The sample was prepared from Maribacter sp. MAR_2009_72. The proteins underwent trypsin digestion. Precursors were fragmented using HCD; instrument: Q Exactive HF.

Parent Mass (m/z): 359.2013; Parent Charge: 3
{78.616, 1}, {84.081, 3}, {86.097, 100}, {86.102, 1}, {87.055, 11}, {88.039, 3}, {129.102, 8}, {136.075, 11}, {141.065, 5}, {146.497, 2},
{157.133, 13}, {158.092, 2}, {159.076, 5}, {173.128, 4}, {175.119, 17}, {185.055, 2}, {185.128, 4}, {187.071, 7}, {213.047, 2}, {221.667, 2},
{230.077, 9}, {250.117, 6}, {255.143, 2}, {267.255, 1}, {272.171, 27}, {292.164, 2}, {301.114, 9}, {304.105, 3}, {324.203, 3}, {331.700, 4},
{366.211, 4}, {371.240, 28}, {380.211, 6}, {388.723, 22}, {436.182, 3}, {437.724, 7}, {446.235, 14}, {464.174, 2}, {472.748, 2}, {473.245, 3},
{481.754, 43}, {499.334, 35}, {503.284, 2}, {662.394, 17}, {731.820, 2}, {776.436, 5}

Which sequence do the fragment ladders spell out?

The precursor ion at m/z 359.2013 carries charge 3+, so its neutral mass is 1074.582 Da.

Start at 19.018 (water plus a proton) and follow the y series from the C-terminus:
y1 175.119: +156.101 = R
y2 272.171: +97.052 = P
y3 371.240: +99.069 = V
y4 499.334: +128.094 = K
y5 662.394: +163.060 = Y
y6 776.436: +114.042 = N
How far from the last y ion to MH+? 299.15 = possibly L/I + W (order not shown)

Reading, N- to C-terminus: [299.15]NYKVPR (unresolved stretches are given as masses).

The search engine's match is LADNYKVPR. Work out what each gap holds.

LAD weighs 299.148, for the gap of 299.15.
Total: 1074.582 Da calculated, 1074.582 Da from the precursor.

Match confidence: 99%
Peaks accounted for: K-NH3 immonium at 84.081, L/I immonium at 86.097, N immonium at 87.055, D immonium at 88.039, Y immonium at 136.075, a2 at 157.133, y1-NH3 at 158.092, AD-CO internal at 159.076, y1 at 175.119, b2 at 185.128, AD internal at 187.071, DN internal at 230.077, y2-NH3 at 255.143, y2 at 272.171, YK internal at 292.164, ADN internal at 301.114, y5++ at 331.700, y3 at 371.240, y6-NH3++ at 380.211, y6++ at 388.723, y7-NH3++ at 437.724, y7++ at 446.235, ADNY internal at 464.174, y8-H2O++ at 472.748, y8-NH3++ at 473.245, y8++ at 481.754, y4 at 499.334, y5 at 662.394, y6 at 776.436